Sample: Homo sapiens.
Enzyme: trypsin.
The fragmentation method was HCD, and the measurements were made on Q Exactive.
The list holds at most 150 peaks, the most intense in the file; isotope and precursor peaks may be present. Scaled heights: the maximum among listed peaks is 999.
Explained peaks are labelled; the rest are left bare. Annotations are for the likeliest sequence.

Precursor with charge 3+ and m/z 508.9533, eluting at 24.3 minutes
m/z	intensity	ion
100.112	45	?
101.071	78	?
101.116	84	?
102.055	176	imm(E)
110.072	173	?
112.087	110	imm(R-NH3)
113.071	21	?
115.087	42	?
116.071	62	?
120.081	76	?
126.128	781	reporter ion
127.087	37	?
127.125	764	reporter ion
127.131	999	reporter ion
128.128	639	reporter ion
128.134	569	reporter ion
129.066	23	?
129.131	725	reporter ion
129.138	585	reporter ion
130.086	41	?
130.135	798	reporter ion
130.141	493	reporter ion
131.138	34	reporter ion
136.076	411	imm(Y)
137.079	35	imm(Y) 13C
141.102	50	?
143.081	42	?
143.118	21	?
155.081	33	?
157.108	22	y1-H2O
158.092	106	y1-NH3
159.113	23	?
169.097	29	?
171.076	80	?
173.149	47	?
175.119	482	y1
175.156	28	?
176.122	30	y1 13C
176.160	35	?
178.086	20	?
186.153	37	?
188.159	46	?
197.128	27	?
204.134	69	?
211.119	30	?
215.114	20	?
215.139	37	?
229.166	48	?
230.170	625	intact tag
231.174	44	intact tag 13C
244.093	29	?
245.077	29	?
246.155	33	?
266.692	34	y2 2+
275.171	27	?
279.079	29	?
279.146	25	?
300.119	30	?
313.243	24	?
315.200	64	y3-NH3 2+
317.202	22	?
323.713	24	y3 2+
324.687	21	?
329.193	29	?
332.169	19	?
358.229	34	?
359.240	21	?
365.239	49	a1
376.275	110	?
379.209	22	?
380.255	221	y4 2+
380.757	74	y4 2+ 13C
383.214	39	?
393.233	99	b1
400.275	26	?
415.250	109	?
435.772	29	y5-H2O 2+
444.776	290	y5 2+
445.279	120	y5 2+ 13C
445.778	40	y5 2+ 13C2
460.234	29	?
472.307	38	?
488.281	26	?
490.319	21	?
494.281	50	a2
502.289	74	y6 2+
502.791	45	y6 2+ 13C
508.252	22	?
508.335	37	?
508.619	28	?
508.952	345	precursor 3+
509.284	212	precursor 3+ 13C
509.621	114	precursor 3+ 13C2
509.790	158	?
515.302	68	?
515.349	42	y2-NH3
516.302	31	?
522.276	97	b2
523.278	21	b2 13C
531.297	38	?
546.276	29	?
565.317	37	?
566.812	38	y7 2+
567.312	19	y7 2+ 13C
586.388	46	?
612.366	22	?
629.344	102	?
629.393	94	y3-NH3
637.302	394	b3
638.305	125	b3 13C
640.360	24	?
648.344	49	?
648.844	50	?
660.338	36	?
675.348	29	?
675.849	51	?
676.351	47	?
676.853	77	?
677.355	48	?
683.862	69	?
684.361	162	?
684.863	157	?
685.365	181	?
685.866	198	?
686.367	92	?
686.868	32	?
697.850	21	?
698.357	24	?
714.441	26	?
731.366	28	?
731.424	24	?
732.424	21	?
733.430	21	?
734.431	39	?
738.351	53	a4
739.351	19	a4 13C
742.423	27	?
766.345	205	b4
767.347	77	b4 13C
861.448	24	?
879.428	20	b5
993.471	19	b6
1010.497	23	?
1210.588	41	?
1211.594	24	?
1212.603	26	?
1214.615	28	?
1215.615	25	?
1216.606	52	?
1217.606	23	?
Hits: {"(+229.16)-YEDEINK(+229.16)R": "very strong"}
PTMs: a TMT 6/10/11-plex tag on the N-terminus and a TMT 6/10/11-plex tag on K7; Formula: C61[13C]8H111N15[15N]2O21; Theoretical neutral mass: 1523.8350 Da; Explained intensity: 71%; Bonds covered: 7 of 7; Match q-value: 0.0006; Neutral mass: 1523.838 Da